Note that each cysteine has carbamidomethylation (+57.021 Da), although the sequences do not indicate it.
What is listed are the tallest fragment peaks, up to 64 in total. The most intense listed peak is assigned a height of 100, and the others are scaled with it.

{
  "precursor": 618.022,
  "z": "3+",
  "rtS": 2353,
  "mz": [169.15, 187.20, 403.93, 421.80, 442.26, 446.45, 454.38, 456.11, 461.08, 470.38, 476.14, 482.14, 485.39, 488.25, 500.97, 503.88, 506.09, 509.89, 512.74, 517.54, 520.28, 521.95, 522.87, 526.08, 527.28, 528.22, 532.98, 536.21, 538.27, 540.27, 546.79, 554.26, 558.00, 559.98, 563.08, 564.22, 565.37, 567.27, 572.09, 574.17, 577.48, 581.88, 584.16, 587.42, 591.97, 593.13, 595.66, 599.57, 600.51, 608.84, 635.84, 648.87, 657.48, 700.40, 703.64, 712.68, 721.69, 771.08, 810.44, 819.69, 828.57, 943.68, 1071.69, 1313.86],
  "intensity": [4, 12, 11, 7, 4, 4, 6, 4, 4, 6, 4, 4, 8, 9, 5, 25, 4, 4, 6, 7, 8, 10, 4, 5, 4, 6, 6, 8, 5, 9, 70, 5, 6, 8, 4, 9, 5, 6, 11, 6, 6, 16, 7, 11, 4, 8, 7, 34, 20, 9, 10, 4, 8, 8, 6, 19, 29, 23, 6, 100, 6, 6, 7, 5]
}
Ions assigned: 187.20 a2, 488.25 y4, 503.88 b9-H2O++, 512.74 b9++, 536.21 y9++, 546.79 y14+++, 587.42 y5, 593.13 y10++, 657.48 y11++, 700.40 y6, 712.68 y12-H2O++ or y12-NH3++, 721.69 y12++, 771.08 y13++, 819.69 y14++, 828.57 y7, 943.68 y8, 1071.69 y9, 1313.86 y11
Suggested sequence: TLPVQELQDKLVELAR (99%)
Modifications: none
Calculated mass: 1851.0466 Da
Observed mass: 1851.044 Da

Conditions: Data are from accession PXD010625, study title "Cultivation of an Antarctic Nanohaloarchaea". Protein digestion was performed with trypsin. Data acquired on Orbitrap Fusion Lumos. Fragment tolerance: 0.5 m/z.